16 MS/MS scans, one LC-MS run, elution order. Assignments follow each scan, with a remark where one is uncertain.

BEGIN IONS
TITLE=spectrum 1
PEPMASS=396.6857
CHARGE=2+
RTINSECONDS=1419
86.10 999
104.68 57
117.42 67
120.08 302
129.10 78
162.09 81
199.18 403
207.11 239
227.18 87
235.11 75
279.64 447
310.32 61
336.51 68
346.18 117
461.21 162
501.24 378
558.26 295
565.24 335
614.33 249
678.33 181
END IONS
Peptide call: FSPDGNR (0.60)
Interpreted peaks: 120.08 F immonium | 207.11 a2 | 235.11 b2 | 279.64 y5 2+ | 346.18 y3 | 461.21 y4 | 558.26 y5

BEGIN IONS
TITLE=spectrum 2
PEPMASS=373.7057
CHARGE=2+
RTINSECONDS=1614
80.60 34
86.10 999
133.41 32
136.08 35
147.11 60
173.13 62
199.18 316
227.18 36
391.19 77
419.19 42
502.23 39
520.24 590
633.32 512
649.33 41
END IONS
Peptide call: ILDSGNK (0.65)
Interpreted peaks: 86.10 L/I immonium | 147.11 y1 | 199.18 a2 | 227.18 b2 | 502.23 y5-H2O | 520.24 y5 | 633.32 y6

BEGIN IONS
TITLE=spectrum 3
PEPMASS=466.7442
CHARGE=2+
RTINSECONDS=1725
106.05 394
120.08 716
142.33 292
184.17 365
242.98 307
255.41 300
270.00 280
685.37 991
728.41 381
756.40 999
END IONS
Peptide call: ISGKGNQAAS (0.70)
Interpreted peaks: 106.05 y1 | 685.37 b7 | 756.40 b8

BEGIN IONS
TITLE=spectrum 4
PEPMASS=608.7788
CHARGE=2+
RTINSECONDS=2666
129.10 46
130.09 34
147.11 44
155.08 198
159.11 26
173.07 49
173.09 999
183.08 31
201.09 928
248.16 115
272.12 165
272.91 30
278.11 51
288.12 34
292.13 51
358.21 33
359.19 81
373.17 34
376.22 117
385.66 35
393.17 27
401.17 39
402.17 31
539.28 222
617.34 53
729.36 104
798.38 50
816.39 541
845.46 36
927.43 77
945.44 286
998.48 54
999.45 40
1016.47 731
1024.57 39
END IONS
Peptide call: AEAEQQQQER (0.45)
Interpreted peaks: 173.09 a2 | 183.08 b2-H2O | 201.09 b2 | 272.12 b3 | 373.17 a4 | 401.17 b4 | 798.38 y6-H2O | 816.39 y6 | 927.43 y7-H2O | 945.44 y7 | 998.48 y8-H2O | 999.45 y8-NH3 | 1016.47 y8

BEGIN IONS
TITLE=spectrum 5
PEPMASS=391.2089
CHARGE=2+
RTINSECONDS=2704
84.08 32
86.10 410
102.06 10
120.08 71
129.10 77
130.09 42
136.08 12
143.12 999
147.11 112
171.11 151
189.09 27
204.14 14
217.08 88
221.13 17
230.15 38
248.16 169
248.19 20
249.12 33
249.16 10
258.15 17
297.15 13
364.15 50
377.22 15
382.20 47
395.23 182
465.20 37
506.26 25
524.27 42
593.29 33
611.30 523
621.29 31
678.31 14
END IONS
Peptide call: GLSEFTK (0.85)
PTMs: none; Molecular formula: C35H56N8O12; Mass error: +1.9 ppm; Matched intensity: 97%; Order not fixed by the main ion series: G1-L2
Interpreted peaks: 84.08 K-NH3 immonium | 86.10 L/I immonium | 102.06 E immonium | 120.08 F immonium | 129.10 y1-H2O | 130.09 y1-NH3 | 143.12 a2 | 147.11 y1 | 171.11 b2 | 189.09 SE-CO internal | 217.08 SE internal | 221.13 FT-CO internal | 230.15 a3 | 248.16 y2 | 249.12 FT internal | 258.15 b3 | 297.15 y5-H2O 2+ | 364.15 SEF internal | 377.22 y3-H2O | 382.20 prec-H2O 2+ | 395.23 y3 | 465.20 SEFT internal | 506.26 y4-H2O | 524.27 y4 | 593.29 y5-H2O | 611.30 y5

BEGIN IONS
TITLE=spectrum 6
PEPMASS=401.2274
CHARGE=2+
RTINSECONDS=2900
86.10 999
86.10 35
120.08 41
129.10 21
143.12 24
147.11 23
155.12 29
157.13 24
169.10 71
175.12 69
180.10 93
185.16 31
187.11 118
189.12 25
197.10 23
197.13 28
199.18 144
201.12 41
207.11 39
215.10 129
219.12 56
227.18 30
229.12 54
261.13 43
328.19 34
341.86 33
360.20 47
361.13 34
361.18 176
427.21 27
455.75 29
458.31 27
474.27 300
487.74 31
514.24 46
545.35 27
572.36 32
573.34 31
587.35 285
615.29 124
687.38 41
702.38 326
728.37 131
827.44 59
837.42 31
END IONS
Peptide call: VDILGER (0.75)
Interpreted peaks: 86.10 L/I immonium | 175.12 y1 | 187.11 a2 | 199.18 IL-CO internal | 201.12 DI-CO internal | 215.10 b2 | 227.18 IL internal | 229.12 DI internal | 328.19 b3 | 361.18 y3 | 474.27 y4 | 587.35 y5 | 702.38 y6

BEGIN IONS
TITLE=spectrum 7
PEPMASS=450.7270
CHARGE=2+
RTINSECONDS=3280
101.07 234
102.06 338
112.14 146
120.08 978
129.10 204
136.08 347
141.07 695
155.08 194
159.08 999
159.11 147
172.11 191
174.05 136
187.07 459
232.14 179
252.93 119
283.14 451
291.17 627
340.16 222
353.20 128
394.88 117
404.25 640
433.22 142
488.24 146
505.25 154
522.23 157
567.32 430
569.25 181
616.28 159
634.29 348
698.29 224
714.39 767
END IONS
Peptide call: GEFYIGSK (0.85)
PTMs: none; Molecular formula: C42H61N9O13; Mass error: +0.6 ppm; Matched intensity: 56%; Order not fixed by the main ion series: G1-E2, G6-K8
Interpreted peaks: 102.06 E immonium | 120.08 F immonium | 129.10 y1-H2O | 136.08 Y immonium | 159.08 a2 | 187.07 b2 | 291.17 y3 | 404.25 y4 | 567.32 y5 | 714.39 y6

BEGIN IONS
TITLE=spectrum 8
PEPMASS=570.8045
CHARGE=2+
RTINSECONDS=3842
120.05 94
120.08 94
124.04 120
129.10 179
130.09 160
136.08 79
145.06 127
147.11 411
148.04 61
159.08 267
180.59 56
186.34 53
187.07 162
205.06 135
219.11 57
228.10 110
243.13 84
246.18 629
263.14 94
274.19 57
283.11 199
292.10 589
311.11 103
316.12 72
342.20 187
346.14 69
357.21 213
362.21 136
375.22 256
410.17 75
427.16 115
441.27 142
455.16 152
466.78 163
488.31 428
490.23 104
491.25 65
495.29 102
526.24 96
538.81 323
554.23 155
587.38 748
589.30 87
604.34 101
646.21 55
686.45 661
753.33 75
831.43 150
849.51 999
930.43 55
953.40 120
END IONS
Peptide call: SGM[Oxidation]YVVIEVK (0.99)
PTMs: oxidation on M3; Molecular formula: C51H85N11O16S; Mass error: +4.2 ppm; Matched intensity: 81%; Order not fixed by the main ion series: S1-G2
Interpreted peaks: 129.10 y1-H2O | 130.09 y1-NH3 | 136.08 Y immonium | 145.06 b2 | 147.11 y1 | 205.06 GM[Oxidation] internal | 228.10 b3-CH4SO | 243.13 IE internal | 246.18 y2 | 263.14 YV internal | 283.11 M[Oxidation]Y-CO internal | 292.10 b3 | 311.11 M[Oxidation]Y internal | 342.20 VIE internal | 357.21 y3-H2O | 362.21 YVV internal | 375.22 y3 | 410.17 M[Oxidation]YV internal | 427.16 a4 | 441.27 VVIE internal | 455.16 b4 | 488.31 y4 | 490.23 b5-CH4SO | 526.24 a5 | 538.81 prec-CH4SO 2+ | 554.23 b5 | 587.38 y5 | 589.30 b6-CH4SO | 686.45 y6 | 831.43 b8-CH4SO | 849.51 y7

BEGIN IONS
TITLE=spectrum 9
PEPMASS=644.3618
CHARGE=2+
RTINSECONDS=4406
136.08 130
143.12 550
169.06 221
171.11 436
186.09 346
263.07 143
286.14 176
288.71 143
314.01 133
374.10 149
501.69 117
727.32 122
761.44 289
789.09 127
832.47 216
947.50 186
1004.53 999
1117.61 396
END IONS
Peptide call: AVIGDASETALLK (0.90)
PTMs: none; Molecular formula: C56H98N14O20; Mass error: +0.7 ppm; Matched intensity: 62%; Order not fixed by the main ion series: A1-V2, D5-A6, S7-K13
Interpreted peaks: 143.12 a2 | 171.11 b2 | 286.14 IGD internal | 761.44 y7 | 947.50 y9 | 1004.53 y10 | 1117.61 y11

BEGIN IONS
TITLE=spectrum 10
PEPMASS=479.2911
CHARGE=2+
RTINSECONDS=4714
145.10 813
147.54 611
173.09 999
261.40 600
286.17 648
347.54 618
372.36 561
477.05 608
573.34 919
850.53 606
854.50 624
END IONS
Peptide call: ATLVADLVR (0.50)
Interpreted peaks: 145.10 a2 | 173.09 b2 | 286.17 b3 | 573.34 y5

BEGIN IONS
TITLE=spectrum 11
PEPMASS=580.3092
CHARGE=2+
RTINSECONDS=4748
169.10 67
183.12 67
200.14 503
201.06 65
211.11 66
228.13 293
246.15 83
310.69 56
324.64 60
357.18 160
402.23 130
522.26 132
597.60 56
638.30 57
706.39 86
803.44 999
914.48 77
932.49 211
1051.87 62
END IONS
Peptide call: NLEPAIFEAR (0.99)
PTMs: none; Molecular formula: C52H82N14O16; Mass error: +0.5 ppm; Matched intensity: 87%; Order not fixed by the main ion series: N1-L2, A5-I6, F7-E8, A9-R10
Interpreted peaks: 169.10 PA internal | 200.14 a2 | 211.11 b2-NH3 | 228.13 b2 | 246.15 y2 | 357.18 b3 | 402.23 y7 2+ | 522.26 y4 | 706.39 y6 | 803.44 y7 | 914.48 y8-H2O | 932.49 y8

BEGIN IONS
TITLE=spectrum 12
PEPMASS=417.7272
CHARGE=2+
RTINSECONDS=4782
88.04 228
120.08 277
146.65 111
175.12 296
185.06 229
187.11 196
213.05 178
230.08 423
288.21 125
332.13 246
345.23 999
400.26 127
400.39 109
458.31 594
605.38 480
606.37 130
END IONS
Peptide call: DNFLGLR (0.99)
PTMs: none; Molecular formula: C37H59N11O11; Mass error: +0.4 ppm; Matched intensity: 76%; Order not fixed by the main ion series: D1-N2
Interpreted peaks: 88.04 a1 | 120.08 F immonium | 175.12 y1 | 213.05 b2-NH3 | 230.08 b2 | 288.21 y2 | 345.23 y3 | 458.31 y4 | 605.38 y5

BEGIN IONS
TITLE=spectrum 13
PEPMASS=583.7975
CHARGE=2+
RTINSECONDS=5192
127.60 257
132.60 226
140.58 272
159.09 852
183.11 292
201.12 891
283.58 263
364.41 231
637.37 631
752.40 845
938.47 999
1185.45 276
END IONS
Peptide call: EVWDYVTVR (0.90)
PTMs: none; Molecular formula: C54H79N13O16; Mass error: +3.1 ppm; Matched intensity: 70%; Order not fixed by the main ion series: E1-V2, Y5-R9
Interpreted peaks: 159.09 W immonium | 201.12 a2 | 637.37 y5 | 752.40 y6 | 938.47 y7

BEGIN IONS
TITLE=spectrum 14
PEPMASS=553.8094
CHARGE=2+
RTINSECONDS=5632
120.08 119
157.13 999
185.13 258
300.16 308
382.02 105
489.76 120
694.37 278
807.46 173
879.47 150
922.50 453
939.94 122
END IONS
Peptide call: AIDLFTDAIK (0.80)
Interpreted peaks: 120.08 F immonium | 157.13 a2 | 185.13 b2 | 300.16 b3 | 694.37 y6 | 807.46 y7 | 922.50 y8

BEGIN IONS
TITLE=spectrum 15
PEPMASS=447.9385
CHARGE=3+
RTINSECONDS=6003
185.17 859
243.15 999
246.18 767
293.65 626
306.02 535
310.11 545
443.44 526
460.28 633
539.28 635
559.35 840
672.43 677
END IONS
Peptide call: LVEGLSALVVDVK (0.90)
PTMs: none; Molecular formula: C61H108N14O19; Mass error: +1.6 ppm; Matched intensity: 49%; Order not fixed by the main ion series: L1-A7, V10-D11, V12-K13
Interpreted peaks: 185.17 a2 | 246.18 y2 | 460.28 y4 | 559.35 y5 | 672.43 y6

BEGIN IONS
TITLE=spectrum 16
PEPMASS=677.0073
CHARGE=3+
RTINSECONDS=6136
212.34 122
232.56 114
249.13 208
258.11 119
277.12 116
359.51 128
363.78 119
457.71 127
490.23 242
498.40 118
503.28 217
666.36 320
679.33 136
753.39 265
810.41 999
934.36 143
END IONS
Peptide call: FEGGVVIAADM[Oxidation]LGSYGSLAR (0.90)
PTMs: oxidation on M11; Molecular formula: C89H141N23O29S; Mass error: +0.7 ppm; Matched intensity: 65%; Order not fixed by the main ion series: F1-E2, G3-V5, V6-L12, Y15-R20
Interpreted peaks: 249.13 a2 | 258.11 AAD internal | 277.12 b2 | 490.23 b5 | 666.36 y6 | 753.39 y7 | 810.41 y8

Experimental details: The protein sample was treated with trypsin for digestion. Which instrument and fragmentation? Orbitrap Exploris 480 and HCD.